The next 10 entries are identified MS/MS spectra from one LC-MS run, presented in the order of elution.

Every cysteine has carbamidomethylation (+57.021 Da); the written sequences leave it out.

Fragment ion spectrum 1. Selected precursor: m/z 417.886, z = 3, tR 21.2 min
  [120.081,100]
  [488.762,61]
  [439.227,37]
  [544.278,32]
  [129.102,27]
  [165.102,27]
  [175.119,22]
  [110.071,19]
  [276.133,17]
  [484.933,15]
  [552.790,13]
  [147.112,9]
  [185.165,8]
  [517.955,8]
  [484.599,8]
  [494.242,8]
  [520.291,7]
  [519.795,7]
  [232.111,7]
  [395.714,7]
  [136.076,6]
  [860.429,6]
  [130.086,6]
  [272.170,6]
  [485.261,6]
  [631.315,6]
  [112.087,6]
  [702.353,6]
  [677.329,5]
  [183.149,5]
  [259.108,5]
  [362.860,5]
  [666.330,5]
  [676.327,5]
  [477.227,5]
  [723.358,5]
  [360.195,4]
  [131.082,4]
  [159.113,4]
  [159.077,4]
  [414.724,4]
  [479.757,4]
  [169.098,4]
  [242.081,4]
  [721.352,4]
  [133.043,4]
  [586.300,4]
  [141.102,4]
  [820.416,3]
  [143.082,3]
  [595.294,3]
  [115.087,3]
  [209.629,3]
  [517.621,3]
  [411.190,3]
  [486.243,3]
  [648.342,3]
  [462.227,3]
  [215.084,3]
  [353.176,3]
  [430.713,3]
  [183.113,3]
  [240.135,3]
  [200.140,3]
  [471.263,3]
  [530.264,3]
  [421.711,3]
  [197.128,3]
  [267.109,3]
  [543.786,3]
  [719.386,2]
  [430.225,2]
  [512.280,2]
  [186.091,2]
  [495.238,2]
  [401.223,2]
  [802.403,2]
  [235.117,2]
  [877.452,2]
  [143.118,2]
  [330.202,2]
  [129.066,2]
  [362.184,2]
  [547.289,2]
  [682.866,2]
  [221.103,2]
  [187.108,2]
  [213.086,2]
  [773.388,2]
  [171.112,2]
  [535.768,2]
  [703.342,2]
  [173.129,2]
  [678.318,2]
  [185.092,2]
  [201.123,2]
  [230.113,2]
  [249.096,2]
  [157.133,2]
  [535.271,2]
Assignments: 175.119 = y1 | 209.629 = y3²⁺ | 547.289 = y4 | 648.342 = y5 | 719.386 = y6 | 360.195 = y6²⁺ | 395.714 = y7²⁺ | 877.452 = y8 | 439.227 = y8²⁺ | 488.762 = y9²⁺ | 552.790 = y10²⁺ | 276.133 = b2 | 462.227 = b4 | 401.223 = y3-NH3 | 530.264 = y4-NH3 | 631.315 = y5-NH3 | 702.353 = y6-NH3 | 773.388 = y7-NH3 | 860.429 = y8-NH3 | 430.225 = y8-H2O²⁺ | 430.713 = y8-NH3²⁺ | 479.757 = y9-H2O²⁺ | 543.786 = y10-H2O²⁺ | 544.278 = y10-NH3²⁺ | 259.108 = b2-NH3 | 586.300 = b6-H2O | 115.087 = internal AA-CO | 131.082 = internal SA-CO | 143.082 = internal AA | 159.077 = internal SA | 159.113 = internal VS-CO | 169.098 = internal VS-H2O | 187.108 = internal VS | 230.113 = internal SAA | 112.087 = imm. R-NH3 | 120.081 = imm. F
Putative peptide: FQVSAATESRR (confident, 99%)

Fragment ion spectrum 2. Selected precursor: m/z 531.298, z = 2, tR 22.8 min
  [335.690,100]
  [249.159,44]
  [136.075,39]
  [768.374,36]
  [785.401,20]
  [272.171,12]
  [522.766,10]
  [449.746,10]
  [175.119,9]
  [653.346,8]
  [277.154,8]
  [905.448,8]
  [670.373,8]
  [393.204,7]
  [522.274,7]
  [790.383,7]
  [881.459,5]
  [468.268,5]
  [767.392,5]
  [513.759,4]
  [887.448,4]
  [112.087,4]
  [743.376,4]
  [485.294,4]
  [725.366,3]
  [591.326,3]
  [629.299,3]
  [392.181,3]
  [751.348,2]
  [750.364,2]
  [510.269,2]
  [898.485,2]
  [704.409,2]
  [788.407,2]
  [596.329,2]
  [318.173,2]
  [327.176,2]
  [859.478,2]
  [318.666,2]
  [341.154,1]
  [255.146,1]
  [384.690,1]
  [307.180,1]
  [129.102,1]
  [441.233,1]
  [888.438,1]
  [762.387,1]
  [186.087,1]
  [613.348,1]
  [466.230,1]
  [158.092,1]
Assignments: 175.119 = y1 | 591.326 = y5 | 704.409 = y6 | 788.407 = b8 | 158.092 = y1-NH3 | 341.154 = b4-NH3 | 112.087 = imm. R-NH3 | 136.075 = imm. Y
Putative peptide: SGGRLPYGVR (fairly confident, 90%)

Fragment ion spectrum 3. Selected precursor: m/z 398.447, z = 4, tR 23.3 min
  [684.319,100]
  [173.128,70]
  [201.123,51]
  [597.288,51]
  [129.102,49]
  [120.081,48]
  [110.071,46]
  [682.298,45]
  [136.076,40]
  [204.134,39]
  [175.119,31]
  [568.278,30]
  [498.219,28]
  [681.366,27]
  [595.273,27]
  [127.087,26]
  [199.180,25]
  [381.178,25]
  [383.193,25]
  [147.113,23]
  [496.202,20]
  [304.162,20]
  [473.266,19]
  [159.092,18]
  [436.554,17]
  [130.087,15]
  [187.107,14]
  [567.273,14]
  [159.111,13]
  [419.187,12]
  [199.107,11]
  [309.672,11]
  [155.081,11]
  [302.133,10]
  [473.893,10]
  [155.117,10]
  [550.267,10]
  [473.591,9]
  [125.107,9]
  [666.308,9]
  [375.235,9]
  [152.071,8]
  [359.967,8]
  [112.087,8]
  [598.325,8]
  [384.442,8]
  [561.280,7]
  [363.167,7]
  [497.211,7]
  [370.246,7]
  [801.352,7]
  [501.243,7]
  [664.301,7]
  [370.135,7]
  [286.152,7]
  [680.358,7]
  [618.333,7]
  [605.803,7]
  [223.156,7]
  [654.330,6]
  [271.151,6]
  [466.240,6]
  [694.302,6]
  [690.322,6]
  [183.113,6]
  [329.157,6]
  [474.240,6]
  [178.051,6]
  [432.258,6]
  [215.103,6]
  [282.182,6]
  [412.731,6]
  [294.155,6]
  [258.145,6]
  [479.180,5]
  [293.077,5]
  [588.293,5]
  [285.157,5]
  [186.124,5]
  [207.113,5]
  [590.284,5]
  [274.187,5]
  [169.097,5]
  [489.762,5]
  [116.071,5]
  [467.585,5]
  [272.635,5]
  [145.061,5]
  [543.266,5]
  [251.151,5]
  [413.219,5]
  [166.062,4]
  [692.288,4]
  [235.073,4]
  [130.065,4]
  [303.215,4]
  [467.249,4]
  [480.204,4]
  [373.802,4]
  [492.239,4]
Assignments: 147.113 = y1 | 303.215 = y2 | 432.258 = y3 | 618.333 = y4 | 309.672 = y4²⁺ | 605.803 = y9²⁺ | 654.330 = y10²⁺ | 436.554 = y10³⁺ | 155.081 = b2 | 381.178 = b4 | 129.102 = y1-H2O | 130.087 = y1-NH3 | 597.288 = y9-NH3²⁺ | 363.167 = b4-H2O | 127.087 = a2 | 112.087 = imm. R-NH3 | 136.076 = imm. Y | 159.092 = imm. W
Putative peptide: GPEPTRYGDWERK (confident, 99%)

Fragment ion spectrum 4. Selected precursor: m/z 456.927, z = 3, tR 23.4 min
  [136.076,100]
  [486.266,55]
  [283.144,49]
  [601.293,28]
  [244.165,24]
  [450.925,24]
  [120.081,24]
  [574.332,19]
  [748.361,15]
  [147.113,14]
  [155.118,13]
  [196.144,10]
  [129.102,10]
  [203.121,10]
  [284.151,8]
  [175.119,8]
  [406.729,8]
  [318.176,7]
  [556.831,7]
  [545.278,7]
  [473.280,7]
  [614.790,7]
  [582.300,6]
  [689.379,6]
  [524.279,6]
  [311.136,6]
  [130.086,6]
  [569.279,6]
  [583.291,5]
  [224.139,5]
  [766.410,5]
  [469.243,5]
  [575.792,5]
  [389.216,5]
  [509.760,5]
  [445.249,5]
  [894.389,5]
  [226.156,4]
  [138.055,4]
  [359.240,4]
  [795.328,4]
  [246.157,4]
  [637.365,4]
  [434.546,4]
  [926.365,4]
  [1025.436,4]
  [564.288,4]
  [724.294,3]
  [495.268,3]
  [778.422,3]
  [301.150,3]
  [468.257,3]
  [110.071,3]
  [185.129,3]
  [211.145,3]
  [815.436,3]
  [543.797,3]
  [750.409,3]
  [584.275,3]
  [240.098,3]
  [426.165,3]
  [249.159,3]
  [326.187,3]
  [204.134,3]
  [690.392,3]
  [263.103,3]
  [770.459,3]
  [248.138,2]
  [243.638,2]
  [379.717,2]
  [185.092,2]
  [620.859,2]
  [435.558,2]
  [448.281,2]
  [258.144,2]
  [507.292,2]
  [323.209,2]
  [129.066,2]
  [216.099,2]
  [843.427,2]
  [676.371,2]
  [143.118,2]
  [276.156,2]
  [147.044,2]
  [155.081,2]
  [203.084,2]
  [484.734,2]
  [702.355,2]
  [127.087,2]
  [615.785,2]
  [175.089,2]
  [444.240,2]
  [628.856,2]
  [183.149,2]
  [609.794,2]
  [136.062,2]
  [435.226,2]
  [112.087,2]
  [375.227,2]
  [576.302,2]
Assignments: 175.119 = y1 | 246.157 = y2 | 359.240 = y3 | 473.280 = y4 | 574.332 = y5 | 770.459 = y7 | 507.292 = y9²⁺ | 556.831 = y10²⁺ | 620.859 = y11²⁺ | 240.098 = b2-NH3 | 495.268 = b4-NH3 | 248.138 = b4-NH3²⁺ | 582.300 = b5-NH3 | 778.422 = b7-NH3 | 389.216 = b7-H2O²⁺ | 450.925 = precursor-H2O³⁺ | 112.087 = imm. R-NH3
Putative peptide: QQVRSPVTNIAR (fairly confident, 90%)
Looks chimeric with: YFDPANGK, 2+, precursor 456.21. Ions: 147.113 = y1 | 204.134 = y2 | 311.136 = b2 | 318.176 = y3 | 426.165 = b3 | 486.266 = y5 | 601.293 = y6 | 748.361 = y7

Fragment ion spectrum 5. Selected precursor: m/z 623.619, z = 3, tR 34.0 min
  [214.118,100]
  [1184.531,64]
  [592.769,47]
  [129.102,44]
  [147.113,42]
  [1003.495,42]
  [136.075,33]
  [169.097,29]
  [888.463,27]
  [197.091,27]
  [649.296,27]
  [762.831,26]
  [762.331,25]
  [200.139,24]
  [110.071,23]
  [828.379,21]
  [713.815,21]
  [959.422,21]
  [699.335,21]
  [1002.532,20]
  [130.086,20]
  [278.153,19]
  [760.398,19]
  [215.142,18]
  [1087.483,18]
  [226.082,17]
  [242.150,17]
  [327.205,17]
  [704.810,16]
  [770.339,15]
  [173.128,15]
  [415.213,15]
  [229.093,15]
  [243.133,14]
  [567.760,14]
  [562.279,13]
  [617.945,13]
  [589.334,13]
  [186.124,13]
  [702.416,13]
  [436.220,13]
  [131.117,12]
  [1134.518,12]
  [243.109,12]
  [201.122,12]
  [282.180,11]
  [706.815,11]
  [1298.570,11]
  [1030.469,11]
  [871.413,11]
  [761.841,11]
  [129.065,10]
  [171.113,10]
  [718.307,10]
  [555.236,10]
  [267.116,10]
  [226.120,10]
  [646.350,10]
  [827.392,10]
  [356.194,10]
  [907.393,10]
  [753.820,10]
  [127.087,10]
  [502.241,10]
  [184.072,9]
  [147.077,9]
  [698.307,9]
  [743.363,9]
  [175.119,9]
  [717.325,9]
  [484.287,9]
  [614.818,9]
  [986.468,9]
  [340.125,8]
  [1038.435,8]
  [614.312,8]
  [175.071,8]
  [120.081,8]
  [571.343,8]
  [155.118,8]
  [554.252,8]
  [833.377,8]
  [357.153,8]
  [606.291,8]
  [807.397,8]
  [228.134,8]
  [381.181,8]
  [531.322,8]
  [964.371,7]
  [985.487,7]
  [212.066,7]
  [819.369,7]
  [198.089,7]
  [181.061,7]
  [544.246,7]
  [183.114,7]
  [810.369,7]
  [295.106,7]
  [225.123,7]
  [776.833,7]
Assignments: 147.113 = y1 | 531.322 = y4 | 646.350 = y5 | 760.398 = y6 | 888.463 = y7 | 1003.495 = y8 | 502.241 = y8²⁺ | 1134.518 = y9 | 567.760 = y9²⁺ | 649.296 = y10²⁺ | 713.815 = y11²⁺ | 243.109 = b2 | 129.102 = y1-H2O | 130.086 = y1-NH3 | 200.139 = y3-NH3²⁺ | 743.363 = y6-NH3 | 871.413 = y7-NH3 | 436.220 = y7-NH3²⁺ | 986.468 = y8-NH3 | 704.810 = y11-H2O²⁺ | 761.841 = y12-NH3²⁺ | 226.082 = b2-NH3 | 554.252 = b5-H2O | 555.236 = b5-NH3 | 717.325 = b6-H2O | 718.307 = b6-NH3 | 964.371 = b8-NH3 | 617.945 = precursor-NH3³⁺ | 136.075 = imm. Y
Putative peptide: QNSLEYMDQNDDRLK (confident, 99%)

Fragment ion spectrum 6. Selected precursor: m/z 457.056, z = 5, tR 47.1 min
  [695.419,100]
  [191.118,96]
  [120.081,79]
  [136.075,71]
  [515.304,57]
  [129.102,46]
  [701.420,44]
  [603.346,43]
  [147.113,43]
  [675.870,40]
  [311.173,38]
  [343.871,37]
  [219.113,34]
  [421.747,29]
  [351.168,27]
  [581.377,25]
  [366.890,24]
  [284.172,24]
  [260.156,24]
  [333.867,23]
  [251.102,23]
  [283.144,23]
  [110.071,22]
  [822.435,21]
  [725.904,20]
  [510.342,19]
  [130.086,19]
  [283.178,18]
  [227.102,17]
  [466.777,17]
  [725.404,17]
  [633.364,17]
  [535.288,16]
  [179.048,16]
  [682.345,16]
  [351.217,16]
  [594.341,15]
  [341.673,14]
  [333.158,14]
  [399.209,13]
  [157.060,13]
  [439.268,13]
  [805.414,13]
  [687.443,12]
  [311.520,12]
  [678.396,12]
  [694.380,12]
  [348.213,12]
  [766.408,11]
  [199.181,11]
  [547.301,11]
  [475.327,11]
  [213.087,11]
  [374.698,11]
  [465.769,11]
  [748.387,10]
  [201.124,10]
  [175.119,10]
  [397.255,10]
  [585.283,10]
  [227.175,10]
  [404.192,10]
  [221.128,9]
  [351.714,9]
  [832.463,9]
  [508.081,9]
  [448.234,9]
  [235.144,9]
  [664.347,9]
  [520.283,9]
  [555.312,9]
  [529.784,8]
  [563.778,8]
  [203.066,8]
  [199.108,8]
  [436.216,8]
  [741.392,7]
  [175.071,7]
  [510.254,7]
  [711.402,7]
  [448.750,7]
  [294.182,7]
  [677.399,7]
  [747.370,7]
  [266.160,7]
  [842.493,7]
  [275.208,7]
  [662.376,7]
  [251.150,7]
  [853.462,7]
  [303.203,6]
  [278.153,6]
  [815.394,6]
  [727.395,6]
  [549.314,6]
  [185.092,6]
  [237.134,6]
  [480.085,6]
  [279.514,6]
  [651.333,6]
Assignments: 147.113 = y1 | 275.208 = y2 | 475.327 = y4 | 701.420 = y6 | 351.217 = y6²⁺ | 832.463 = y7 | 529.784 = y9²⁺ | 466.777 = b7²⁺ | 311.520 = b7³⁺ | 515.304 = b8²⁺ | 343.871 = b8³⁺ | 725.404 = b12²⁺ | 129.102 = y1-H2O | 130.086 = y1-NH3 | 662.376 = b5-NH3 | 555.312 = b9-NH3²⁺ | 603.346 = b10-H2O²⁺ | 235.144 = a2 | 120.081 = imm. F | 136.075 = imm. Y | 725.904 = b12²⁺ 13C
Putative peptide: VYFRLPRPPPPEMPESLKK (fairly confident, 90%)

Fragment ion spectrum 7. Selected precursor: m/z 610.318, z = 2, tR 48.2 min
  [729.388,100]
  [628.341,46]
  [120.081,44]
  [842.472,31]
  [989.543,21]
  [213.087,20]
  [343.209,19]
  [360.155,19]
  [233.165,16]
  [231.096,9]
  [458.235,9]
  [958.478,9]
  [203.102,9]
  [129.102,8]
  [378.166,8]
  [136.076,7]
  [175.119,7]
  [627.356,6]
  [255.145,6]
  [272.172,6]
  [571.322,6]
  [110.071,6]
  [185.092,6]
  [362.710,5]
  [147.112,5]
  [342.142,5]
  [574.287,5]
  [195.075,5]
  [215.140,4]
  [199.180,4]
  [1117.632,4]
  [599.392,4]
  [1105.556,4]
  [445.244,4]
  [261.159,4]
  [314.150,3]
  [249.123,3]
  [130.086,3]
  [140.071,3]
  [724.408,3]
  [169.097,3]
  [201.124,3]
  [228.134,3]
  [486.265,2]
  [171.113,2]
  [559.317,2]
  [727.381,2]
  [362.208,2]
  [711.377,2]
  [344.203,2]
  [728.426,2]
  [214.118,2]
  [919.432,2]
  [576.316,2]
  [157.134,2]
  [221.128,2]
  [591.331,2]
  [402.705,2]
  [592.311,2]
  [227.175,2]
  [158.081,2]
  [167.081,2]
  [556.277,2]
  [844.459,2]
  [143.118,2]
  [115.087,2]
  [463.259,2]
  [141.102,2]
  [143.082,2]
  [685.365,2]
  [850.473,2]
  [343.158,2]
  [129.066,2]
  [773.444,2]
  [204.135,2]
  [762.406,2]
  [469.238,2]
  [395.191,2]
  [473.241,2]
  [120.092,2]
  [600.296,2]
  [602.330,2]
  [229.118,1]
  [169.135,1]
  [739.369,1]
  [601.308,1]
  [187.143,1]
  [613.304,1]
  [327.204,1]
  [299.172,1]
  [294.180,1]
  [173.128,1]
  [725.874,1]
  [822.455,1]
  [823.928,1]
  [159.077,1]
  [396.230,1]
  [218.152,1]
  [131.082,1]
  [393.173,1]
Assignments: 175.119 = y1 | 272.172 = y2 | 343.209 = y3 | 458.235 = y4 | 571.322 = y5 | 628.341 = y6 | 729.388 = y7 | 842.472 = y8 | 989.543 = y9 | 231.096 = b2 | 378.166 = b3 | 762.406 = b7 | 255.145 = y2-NH3 | 711.377 = y7-H2O | 486.265 = y9-H2O²⁺ | 213.087 = b2-H2O | 360.155 = b3-H2O | 473.241 = b4-H2O | 574.287 = b5-H2O | 203.102 = a2 | 601.308 = precursor-H2O²⁺ | 131.082 = internal TG-CO | 141.102 = internal AP-CO | 143.118 = internal GL-CO | 159.077 = internal TG | 169.097 = internal AP | 171.113 = internal GL | 187.143 = internal IT-CO | 201.124 = internal LD-CO | 215.140 = internal IT | 221.128 = internal TF-CO | 229.118 = internal LD | 233.165 = internal FI-CO | 249.123 = internal TF | 261.159 = internal FI | 362.208 = internal TFI | 120.081 = imm. F
Putative peptide: ETFITGLDAPR (confident, 99%)

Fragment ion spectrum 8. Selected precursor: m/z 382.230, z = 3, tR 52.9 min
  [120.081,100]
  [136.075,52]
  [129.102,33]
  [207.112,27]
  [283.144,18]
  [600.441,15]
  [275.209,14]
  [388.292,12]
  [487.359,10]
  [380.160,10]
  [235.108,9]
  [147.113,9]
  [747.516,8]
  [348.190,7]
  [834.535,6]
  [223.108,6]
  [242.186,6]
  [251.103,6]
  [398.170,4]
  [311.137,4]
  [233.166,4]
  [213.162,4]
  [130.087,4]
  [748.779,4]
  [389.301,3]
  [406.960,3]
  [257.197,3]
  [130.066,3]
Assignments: 147.113 = y1 | 275.209 = y2 | 388.292 = y3 | 487.359 = y4 | 600.441 = y5 | 747.516 = y6 | 834.535 = y7 | 311.137 = b2 | 398.170 = b3 | 129.102 = y1-H2O | 130.087 = y1-NH3 | 257.197 = y2-H2O | 380.160 = b3-H2O | 283.144 = a2 | 207.112 = internal SF-CO | 223.108 = internal YS-CO | 235.108 = internal SF | 242.186 = internal LK | 251.103 = internal YS | 348.190 = internal SFL | 120.081 = imm. F | 136.075 = imm. Y
Putative peptide: FYSFLVLKK (confident, 99%)

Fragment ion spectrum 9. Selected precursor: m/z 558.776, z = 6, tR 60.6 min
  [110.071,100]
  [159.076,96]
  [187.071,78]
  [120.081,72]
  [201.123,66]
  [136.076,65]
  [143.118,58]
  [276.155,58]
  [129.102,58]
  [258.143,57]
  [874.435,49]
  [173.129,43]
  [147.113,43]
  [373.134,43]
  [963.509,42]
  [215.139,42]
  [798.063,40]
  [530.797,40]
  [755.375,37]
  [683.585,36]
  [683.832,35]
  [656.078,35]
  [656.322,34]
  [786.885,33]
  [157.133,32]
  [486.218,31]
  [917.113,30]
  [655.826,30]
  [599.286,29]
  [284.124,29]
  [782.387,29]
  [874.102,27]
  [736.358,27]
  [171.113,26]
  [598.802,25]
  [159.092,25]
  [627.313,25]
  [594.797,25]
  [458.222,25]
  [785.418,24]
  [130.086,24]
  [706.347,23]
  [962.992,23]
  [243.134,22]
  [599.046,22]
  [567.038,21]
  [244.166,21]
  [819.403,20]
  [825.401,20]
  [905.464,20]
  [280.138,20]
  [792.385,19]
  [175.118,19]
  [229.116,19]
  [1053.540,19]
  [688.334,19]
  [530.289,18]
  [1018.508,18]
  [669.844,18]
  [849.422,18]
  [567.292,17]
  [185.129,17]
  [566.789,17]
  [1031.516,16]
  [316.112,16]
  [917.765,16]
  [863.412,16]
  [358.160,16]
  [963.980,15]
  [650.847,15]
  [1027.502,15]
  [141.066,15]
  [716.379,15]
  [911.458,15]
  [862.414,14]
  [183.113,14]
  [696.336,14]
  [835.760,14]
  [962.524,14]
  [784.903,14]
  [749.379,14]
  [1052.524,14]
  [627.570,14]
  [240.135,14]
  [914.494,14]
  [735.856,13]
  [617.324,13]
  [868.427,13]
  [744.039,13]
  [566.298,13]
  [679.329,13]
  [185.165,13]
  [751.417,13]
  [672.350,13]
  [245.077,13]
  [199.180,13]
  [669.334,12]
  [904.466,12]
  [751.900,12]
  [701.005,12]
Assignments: 147.113 = y1 | 276.155 = y2 | 280.138 = y5²⁺ | 696.336 = y6 | 755.375 = y20³⁺ | 798.063 = y21³⁺ | 835.760 = y22³⁺ | 874.102 = y23³⁺ | 917.113 = y24³⁺ | 187.071 = b2 | 316.112 = b3 | 373.134 = b4 | 486.218 = b5 | 129.102 = y1-H2O | 130.086 = y1-NH3 | 258.143 = y2-H2O | 159.076 = a2 | 458.222 = a5 | 284.124 = internal PAD | 358.160 = internal LED | 110.071 = imm. H | 136.076 = imm. Y | 874.435 = y23³⁺ 13C
Putative peptide: DAEGILEDLQSYRGAGHEIREAIQHPADEK (fairly confident, 90%)

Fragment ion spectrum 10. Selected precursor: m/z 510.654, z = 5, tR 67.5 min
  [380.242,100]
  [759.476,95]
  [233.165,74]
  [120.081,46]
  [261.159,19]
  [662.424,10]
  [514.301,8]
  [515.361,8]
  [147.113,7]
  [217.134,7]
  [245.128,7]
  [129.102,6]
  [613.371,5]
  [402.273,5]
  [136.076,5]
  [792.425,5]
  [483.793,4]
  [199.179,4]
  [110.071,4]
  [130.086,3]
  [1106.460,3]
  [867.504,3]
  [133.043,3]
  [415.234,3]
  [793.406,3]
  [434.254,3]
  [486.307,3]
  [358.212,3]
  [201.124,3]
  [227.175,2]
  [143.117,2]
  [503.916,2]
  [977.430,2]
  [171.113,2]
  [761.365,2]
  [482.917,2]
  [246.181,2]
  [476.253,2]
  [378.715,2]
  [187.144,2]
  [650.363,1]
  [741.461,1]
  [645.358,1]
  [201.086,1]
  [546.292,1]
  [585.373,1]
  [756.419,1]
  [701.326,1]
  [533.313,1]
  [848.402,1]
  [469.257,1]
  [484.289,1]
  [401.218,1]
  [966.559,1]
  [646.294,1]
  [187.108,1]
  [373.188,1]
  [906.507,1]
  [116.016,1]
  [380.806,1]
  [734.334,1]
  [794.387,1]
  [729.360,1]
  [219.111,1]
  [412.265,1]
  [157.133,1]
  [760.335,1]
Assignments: 147.113 = y1 | 412.265 = y3 | 867.504 = y8 | 434.254 = y8²⁺ | 966.559 = y9 | 483.793 = y9²⁺ | 701.326 = b7 | 848.402 = b8 | 977.430 = b9 | 1106.460 = b10 | 129.102 = y1-H2O | 130.086 = y1-NH3 | 110.071 = imm. H | 120.081 = imm. F | 133.043 = imm. C(cam)
Putative peptide: DGDGRISFEEFCAVVGGLDIHKK (fairly confident, 90%)
Looks chimeric with: FIPFIGVVK, 2+, precursor 510.32. Ions: 246.181 = y2 | 261.159 = b2 | 358.212 = b3 | 402.273 = y4 | 662.424 = y6 | 759.476 = y7

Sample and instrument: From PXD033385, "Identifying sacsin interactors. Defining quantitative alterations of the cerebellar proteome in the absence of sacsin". The study covers Homo sapiens and Mus musculus. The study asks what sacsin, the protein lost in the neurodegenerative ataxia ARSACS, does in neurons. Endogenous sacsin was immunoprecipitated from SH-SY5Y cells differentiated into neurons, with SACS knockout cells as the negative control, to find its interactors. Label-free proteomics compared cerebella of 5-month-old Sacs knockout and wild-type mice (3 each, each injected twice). Sample conditions: strain: C57BL/6; material: cerebellum; genotype: wild type; extract: whole tissue lysate (8 M urea); method: Orbitrap Exploris 480. The proteins were cleaved with trypsin. Fragment ions were generated by HCD.